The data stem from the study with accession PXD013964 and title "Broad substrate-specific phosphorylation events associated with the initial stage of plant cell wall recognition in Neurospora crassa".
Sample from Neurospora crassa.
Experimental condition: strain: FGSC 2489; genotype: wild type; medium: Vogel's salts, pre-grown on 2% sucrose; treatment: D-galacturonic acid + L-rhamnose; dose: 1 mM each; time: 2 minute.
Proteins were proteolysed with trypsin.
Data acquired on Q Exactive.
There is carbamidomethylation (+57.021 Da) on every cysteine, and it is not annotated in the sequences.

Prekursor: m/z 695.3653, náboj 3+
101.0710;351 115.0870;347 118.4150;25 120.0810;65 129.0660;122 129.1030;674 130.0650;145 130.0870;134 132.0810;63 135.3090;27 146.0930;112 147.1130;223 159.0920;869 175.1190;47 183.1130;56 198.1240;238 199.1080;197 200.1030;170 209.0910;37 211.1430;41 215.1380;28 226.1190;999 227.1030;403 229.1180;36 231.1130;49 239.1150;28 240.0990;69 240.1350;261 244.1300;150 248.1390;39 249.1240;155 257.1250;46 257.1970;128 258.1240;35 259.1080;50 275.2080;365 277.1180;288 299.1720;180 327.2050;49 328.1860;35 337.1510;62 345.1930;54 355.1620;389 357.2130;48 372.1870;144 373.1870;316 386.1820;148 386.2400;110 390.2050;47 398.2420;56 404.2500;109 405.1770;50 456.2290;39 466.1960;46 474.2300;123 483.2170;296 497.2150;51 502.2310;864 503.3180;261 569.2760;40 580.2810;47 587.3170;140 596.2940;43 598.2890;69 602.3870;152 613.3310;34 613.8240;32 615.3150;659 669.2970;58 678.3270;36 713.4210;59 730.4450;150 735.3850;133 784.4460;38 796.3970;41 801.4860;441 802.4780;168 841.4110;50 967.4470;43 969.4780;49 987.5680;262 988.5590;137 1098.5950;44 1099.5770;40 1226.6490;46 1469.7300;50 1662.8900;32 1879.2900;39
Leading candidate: PQFEIPEQQWAQVVEKK
Confidence: high
Calculated mass: 2083.0738 Da
Precursor mass error: +0.1 ppm
Intensity explained: 80%
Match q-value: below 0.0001
Protein match: Alcohol dehydrogenase 1 (adh-1, Q9P6C8)
Location: 2-18
Species: Neurospora crassa
Stretches of unproven order: P1-Q2, P6-E7
Fragment annotation:
226.1190,b2
159.0920,imm W
502.2310,b4
129.1030,y1-H2O
615.3150,b5
801.4860,y7
227.1030,internal PE
355.1620,internal PEQ
275.2080,y2
101.0710,imm Q
373.1870,b3
483.2170,internal PEQQ
277.1180,internal FE
987.5680,y8
503.3180,y4
198.1240,a2
147.1130,y1
199.1080,internal PE-CO
299.1720,internal AQV
200.1030,internal AQ
249.1240,internal FE-CO
602.3870,y5
730.4450,y6
386.1820,internal QWA
587.3170,a5
130.0870,y1-NH3
735.3850,y12^2+
257.1970,y2-H2O
386.2400,y3-H2O
404.2500,y3
598.2890,b5-NH3
120.0810,imm F
337.1510,internal PEQ-H2O
713.4210,y6-NH3
669.2970,internal PEQQW
398.2420,internal AQVV
345.1930,a3
841.4110,b7
259.1080,internal FE-H2O
405.1770,internal QFE
327.2050,internal QVV
969.4780,b8
357.2130,y6-NH3^2+
390.2050,internal FEI
1226.6490,y10-NH3
257.1250,internal QQ
1098.5950,y9-NH3
211.1430,internal IP
209.0910,b2-NH3
229.1180,internal VE
258.1240,internal WA
328.1860,internal VVE
613.8240,y10-NH3^2+